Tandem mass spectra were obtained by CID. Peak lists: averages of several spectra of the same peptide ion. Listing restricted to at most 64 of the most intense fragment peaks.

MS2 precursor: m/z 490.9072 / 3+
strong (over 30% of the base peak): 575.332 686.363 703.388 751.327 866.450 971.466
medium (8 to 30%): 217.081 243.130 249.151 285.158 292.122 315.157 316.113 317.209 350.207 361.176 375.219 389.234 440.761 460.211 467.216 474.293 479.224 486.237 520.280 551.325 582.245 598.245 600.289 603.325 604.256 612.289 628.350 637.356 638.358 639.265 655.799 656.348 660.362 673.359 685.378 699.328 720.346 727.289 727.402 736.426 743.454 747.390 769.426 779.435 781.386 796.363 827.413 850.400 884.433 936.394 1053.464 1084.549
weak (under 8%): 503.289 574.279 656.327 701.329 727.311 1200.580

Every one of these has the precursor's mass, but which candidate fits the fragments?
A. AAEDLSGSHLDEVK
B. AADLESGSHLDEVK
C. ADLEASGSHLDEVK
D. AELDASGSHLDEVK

Option A, AAEDLSGSHLDEVK. Matched b and y ion counts: 8 for A, 6 for B, 6 for C and 6 for D.

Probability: 0.99
Ion assignments:
mz,ion
375.219,y3
603.325,y5
827.413,y7
884.433,y8
971.466,y9
486.237,y9++
1084.549,y10
600.289,y11++
467.216,y13+++
655.799,y12-H2O++
604.256,b12-H2O++
316.113,AED internal